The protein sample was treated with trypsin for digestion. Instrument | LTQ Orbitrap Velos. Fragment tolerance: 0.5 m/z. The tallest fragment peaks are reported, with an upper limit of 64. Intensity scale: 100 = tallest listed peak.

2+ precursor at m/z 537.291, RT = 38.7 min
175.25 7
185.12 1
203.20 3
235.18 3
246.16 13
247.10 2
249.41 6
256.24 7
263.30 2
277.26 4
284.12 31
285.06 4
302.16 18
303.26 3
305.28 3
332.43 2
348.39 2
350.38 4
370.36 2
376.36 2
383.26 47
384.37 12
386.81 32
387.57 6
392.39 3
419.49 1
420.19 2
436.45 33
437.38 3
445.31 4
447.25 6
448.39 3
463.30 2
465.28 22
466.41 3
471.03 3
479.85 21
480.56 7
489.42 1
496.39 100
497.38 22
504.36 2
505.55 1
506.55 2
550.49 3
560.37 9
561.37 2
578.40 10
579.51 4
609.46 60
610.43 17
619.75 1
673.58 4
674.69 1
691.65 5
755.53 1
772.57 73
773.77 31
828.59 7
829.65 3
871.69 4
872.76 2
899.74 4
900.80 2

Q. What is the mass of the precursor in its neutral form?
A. In daltons, 1072.567, from (m/z − 1.00728) × 2.

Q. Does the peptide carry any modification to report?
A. Nope.

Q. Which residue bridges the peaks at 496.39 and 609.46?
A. A residue mass of 113.08, that of leucine or isoleucine (L/I), matches the observed gap of 113.07.

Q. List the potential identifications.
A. DSVYILHAR
ID confidence: very strong, 99%

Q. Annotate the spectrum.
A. 185.12 (b2-H2O); 203.20 (b2); 246.16 (y2); 284.12 (b3-H2O); 302.16 (b3); 305.28 (y5^2); 383.26 (y3); 384.37 (y3 isotope); 386.81 (y6^2); 436.45 (y7^2); 447.25 (b4-H2O); 448.39 (b4-H2O isotope); 465.28 (b4); 466.41 (b4 isotope); 479.85 (y8^2); 496.39 (y4); 497.38 (y4 isotope); 560.37 (b5-H2O); 561.37 (b5-H2O isotope); 578.40 (b5); 579.51 (b5 isotope); 609.46 (y5); 610.43 (y5 isotope); 673.58 (b6-H2O); 674.69 (b6-H2O isotope); 772.57 (y6); 828.59 (b7); 829.65 (b7 isotope); 871.69 (y7); 872.76 (y7 isotope)

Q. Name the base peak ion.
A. At m/z 496.39 the ion is y4, which denotes the last 4 residues (LHAR), charge 1+.

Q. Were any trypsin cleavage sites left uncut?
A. The peptide contains none.

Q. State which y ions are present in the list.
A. y2, y3, y4, y5, y6, y7 and y8.

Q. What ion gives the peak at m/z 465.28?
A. You are looking at b4 at m/z 465.28, which corresponds to the first 4 residues (DSVY), charge 1+.